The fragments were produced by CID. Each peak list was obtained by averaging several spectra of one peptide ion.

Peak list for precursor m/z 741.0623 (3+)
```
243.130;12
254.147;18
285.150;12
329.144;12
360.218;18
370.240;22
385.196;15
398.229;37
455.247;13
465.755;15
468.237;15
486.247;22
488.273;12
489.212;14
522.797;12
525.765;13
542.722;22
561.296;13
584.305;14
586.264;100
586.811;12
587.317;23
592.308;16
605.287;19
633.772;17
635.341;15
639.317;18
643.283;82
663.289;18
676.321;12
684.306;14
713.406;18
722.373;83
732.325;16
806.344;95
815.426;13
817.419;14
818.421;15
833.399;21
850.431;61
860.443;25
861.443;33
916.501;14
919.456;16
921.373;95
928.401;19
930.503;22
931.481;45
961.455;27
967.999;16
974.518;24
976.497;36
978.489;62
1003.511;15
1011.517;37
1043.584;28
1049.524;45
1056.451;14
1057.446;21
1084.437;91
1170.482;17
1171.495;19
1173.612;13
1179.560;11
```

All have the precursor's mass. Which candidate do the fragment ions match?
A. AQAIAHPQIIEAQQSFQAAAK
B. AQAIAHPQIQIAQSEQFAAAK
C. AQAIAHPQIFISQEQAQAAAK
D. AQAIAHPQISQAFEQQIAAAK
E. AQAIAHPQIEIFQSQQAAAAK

A; AQAIAHPQIIEAQQSFQAAAK. Matched b and y ion counts: 18 for A, 13 for B, 11 for C, 10 for D and 12 for E.

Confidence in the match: 99%
Assigned peaks:
  329.144 internal-EAQ
  360.218 y4
  455.247 b5
  465.755 b9++
  488.273 y5
  586.811 b11++
  592.308 b6
  635.341 y6
  722.373 y7
  815.426 y15++
  817.419 b8
  833.399 y8-NH3
  850.431 y8
  919.456 y17++
  930.503 b9
  931.481 b17++
  961.455 y9-NH3
  978.489 y9
  1011.517 y19++
  1043.584 b10
  1049.524 y10